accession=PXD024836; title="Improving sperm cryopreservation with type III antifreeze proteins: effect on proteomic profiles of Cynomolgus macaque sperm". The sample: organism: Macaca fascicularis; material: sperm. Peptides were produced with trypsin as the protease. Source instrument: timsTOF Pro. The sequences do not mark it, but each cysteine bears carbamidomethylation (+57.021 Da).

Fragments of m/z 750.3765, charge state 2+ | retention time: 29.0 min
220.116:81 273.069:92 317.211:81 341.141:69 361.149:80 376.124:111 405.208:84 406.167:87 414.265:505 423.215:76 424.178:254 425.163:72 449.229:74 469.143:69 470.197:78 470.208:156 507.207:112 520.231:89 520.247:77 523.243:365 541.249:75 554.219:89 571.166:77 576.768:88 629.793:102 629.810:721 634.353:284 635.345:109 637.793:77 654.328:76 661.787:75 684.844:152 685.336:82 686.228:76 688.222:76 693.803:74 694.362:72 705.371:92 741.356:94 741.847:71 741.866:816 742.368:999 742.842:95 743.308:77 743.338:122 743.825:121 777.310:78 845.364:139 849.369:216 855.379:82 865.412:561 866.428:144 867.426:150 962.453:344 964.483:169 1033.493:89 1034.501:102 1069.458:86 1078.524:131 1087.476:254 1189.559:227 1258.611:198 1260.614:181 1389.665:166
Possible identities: {"IQPT[-18.0106]NVCAGYPLGK": 0.40}
Observed mass: 1498.738 Da
Interpreted peaks: 414.265 y4 | 634.353 y6 | 865.412 y8 | 964.483 y9 | 1078.524 y10 | 1258.611 y12 | 629.810 y12^2+ | 635.345 b6 | 405.208 b4-NH3 | 1069.458 b10-NH3 | 741.866 parent-NH3^2+ | 742.368 parent-NH3^2+ isotope